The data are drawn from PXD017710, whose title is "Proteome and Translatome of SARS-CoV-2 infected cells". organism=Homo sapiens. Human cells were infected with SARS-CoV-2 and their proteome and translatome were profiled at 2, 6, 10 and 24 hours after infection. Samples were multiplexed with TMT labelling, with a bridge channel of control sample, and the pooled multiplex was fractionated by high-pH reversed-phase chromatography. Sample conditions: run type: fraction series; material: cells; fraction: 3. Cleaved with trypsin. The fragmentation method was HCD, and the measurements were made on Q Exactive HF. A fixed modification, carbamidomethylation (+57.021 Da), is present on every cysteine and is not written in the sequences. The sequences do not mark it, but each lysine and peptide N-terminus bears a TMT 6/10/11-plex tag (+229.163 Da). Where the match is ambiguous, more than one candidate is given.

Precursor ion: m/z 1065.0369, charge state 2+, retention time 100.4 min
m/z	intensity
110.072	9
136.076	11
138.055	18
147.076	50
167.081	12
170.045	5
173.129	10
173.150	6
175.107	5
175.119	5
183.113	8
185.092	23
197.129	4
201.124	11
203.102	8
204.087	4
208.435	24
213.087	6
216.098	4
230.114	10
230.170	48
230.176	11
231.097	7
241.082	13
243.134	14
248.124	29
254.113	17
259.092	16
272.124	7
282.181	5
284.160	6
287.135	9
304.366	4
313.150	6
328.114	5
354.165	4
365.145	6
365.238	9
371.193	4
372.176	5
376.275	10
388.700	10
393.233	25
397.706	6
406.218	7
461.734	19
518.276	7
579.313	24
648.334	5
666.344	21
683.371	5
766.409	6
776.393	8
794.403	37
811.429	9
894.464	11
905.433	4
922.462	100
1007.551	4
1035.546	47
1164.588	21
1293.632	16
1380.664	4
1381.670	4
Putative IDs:
1. YWSQQIEESTTVVTTQ: very strong
Modifications: only the fixed ones | Elemental formula: C91[13C]4H146N21[15N]O33 | Calculated mass: 2128.0527 Da | Precursor mass error: +3.1 ppm | Backbone bonds with an ion: 11 of 15 | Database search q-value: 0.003 | Protein: Keratin, type I cytoskeletal 18 (KRT18, P05783) | Location: 270-285 | Organism: Homo sapiens | Observed mass: 2128.059 Da | Cleavage: one end was not made by the enzyme | Stretches of unproven order: T10-T14
Fragment ions:
110.072	9	none
136.076	11	imm. Y
138.055	18	none
147.076	50	y1
167.081	12	none
170.045	5	none
173.129	10	TV-CO internal
173.150	6	none
175.107	5	TT-CO internal
175.119	5	none
183.113	8	TV-H2O internal
185.092	23	TT-H2O internal
197.129	4	none
201.124	11	TV internal
203.102	8	TT internal
204.087	4	none
208.435	24	none
213.087	6	none
216.098	4	SQ internal
230.114	10	y2-H2O
230.170	48	tag ion
230.176	11	none
231.097	7	y2-NH3
241.082	13	EE-H2O internal
243.134	14	IE internal
248.124	29	y2
254.113	17	none
259.092	16	EE internal
272.124	7	none
282.181	5	none
284.160	6	none
287.135	9	none
304.366	4	none
313.150	6	none
328.114	5	none
354.165	4	IEE-H2O internal
365.145	6	none
365.238	9	a1
371.193	4	QIE internal
372.176	5	IEE internal
376.275	10	none
388.700	10	none
393.233	25	b1
397.706	6	none
406.218	7	none
461.734	19	none
518.276	7	none
579.313	24	b2
648.334	5	b3-H2O
666.344	21	b3
683.371	5	none
766.409	6	a4
776.393	8	b4-H2O
794.403	37	b4
811.429	9	none
894.464	11	a5
905.433	4	b5-NH3
922.462	100	b5
1007.551	4	a6
1035.546	47	b6
1164.588	21	b7
1293.632	16	b8
1380.664	4	b9
1381.670	4	b9 M+1